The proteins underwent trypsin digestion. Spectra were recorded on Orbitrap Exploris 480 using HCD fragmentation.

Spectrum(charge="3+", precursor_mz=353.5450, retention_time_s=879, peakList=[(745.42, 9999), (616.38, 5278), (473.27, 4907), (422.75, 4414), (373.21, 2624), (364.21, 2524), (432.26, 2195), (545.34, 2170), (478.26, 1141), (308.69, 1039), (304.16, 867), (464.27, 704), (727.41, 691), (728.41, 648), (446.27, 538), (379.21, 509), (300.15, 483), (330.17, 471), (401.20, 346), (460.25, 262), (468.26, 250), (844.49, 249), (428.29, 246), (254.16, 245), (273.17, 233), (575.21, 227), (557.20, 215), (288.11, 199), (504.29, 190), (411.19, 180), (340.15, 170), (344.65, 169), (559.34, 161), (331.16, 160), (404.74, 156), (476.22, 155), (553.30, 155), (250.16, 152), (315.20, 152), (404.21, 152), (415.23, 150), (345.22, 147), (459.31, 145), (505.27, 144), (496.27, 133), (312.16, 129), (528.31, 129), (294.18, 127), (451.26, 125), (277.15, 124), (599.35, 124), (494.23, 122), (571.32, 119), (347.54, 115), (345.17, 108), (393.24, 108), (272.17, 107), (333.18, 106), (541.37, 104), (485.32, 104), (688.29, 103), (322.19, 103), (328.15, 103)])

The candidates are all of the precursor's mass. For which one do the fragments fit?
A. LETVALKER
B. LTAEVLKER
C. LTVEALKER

Candidate C, LTVEALKER.

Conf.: 99%
Assignments: 273.17 -> y4++, 300.15 -> internal VEA, 304.16 -> y2, 308.69 -> y5++, 312.16 -> internal TVE-H2O, 330.17 -> internal TVE, 347.54 -> precursor-H2O+++, 364.21 -> y6-H2O++, 373.21 -> y6++, 401.20 -> internal TVEA, 415.23 -> y3-NH3, 422.75 -> y7++, 432.26 -> y3, 464.27 -> y8-H2O++, 473.27 -> y8++, 496.27 -> b5-H2O, 528.31 -> y4-NH3, 545.34 -> y4, 599.35 -> y5-NH3, 616.38 -> y5, 727.41 -> y6-H2O, 745.42 -> y6, 844.49 -> y7